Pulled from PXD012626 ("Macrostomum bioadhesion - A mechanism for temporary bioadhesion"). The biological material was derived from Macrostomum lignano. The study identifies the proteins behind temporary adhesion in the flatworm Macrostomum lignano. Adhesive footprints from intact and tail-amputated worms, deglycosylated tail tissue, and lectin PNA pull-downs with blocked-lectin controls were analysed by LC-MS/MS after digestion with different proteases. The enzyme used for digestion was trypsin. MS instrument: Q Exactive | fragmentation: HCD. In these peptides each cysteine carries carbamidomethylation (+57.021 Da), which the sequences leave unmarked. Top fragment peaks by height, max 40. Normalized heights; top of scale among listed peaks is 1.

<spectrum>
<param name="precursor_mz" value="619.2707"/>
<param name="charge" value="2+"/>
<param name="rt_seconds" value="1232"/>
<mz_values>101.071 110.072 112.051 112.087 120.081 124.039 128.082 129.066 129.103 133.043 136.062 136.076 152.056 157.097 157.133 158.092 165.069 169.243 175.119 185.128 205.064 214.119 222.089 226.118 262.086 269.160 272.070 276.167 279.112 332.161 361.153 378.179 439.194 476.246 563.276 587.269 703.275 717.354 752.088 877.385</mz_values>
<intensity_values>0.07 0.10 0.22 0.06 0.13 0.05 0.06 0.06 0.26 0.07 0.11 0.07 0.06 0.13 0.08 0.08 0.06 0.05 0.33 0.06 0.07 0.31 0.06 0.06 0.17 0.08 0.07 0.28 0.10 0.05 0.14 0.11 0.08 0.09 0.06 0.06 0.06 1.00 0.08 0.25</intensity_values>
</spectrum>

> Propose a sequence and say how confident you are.
VGGM(+15.99)CPGSAETR
Est. probability: 99%
Could also be: none found

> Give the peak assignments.
y1 = 175.119 | y2 = 276.167 | y4 = 476.246 | y5 = 563.276 | y7 = 717.354 | y8 = 877.385 | y8++ = 439.194 | b2 = 157.097 | b3 = 214.119 | b4 = 361.153 | y1-NH3 = 158.092 | a2 = 129.103 | precursor-CH4SO++ = 587.269 | internal-GM(+15.99) = 205.064 | internal-GGM(+15.99) = 262.086 | immonium R-NH3 = 112.087 | immonium C(cam) = 133.043

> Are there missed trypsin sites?
Zero.

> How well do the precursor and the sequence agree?
Since the calculated m/z is 619.2686, the error works out to +3.3 ppm.

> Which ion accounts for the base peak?
For m/z 717.354, the assignment is y7: the last 7 residues (PGSAETR), charge 1+.